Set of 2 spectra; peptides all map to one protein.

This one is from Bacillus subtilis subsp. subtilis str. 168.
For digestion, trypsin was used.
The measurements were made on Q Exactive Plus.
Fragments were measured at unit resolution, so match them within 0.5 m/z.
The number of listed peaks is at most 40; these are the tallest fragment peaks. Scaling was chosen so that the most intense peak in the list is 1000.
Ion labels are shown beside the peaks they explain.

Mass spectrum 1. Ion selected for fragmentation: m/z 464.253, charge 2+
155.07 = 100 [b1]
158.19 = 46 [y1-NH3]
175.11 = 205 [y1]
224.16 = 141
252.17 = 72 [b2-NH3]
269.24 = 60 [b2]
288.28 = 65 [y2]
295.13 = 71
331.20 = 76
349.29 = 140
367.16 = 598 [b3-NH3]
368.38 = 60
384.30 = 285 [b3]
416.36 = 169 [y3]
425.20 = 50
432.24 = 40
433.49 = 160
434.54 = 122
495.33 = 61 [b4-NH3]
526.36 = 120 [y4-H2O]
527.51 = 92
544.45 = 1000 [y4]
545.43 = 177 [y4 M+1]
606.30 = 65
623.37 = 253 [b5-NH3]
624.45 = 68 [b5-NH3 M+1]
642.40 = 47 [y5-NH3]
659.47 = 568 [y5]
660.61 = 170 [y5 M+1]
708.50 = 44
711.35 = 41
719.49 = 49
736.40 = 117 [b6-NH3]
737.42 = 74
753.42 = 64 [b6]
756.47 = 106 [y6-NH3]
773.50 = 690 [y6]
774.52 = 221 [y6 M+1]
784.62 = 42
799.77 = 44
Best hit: (+26)-KNDQQIR
Assignment confidence: high
Other candidates: none found

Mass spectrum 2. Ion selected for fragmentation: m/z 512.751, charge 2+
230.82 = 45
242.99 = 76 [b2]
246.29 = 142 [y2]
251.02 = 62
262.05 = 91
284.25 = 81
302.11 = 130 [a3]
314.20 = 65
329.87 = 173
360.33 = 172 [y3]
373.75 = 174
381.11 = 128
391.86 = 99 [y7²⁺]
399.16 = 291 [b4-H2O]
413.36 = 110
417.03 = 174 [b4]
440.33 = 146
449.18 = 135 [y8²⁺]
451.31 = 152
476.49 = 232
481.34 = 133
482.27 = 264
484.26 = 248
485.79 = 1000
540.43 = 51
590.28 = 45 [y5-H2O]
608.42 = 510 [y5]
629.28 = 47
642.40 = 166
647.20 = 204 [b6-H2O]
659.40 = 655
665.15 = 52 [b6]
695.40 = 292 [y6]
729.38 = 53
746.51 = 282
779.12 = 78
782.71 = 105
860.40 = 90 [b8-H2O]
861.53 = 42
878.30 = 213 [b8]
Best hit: (fo)-VDSSTFNVK
Assignment confidence: high
Other candidates: none found

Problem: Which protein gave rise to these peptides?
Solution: Large ribosomal subunit protein uL1 (rplA, Q06797).

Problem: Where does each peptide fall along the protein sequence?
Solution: KNDQQIR (54-60), VDSSTFNVK (224-232).

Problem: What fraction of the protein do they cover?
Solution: They cover 7% of the protein, 16 of its 232 residues.